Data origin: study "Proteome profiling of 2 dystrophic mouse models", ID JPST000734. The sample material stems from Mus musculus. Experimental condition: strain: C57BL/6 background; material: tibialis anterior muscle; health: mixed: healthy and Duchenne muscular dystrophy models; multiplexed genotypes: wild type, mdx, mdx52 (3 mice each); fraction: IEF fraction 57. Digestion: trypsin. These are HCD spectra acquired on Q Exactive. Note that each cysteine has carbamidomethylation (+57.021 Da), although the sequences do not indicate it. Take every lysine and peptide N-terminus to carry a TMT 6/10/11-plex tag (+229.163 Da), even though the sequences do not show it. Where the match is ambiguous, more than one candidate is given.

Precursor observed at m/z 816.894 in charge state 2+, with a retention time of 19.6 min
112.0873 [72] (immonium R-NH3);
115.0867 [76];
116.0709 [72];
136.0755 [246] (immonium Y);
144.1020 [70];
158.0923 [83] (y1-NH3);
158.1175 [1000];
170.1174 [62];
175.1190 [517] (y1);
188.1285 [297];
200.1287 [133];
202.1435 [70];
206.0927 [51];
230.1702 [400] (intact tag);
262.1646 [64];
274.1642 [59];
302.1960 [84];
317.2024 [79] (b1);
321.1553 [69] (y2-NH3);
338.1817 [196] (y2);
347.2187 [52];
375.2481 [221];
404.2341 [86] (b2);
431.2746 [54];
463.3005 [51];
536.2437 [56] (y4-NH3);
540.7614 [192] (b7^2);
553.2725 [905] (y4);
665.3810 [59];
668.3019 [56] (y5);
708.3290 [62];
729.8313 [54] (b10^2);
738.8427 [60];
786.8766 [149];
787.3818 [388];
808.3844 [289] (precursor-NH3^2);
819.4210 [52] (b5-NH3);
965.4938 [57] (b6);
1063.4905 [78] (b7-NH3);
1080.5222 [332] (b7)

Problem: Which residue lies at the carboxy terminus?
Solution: That is arginine (R).

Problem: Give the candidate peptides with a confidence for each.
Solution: SSFREEDNTYR, 99%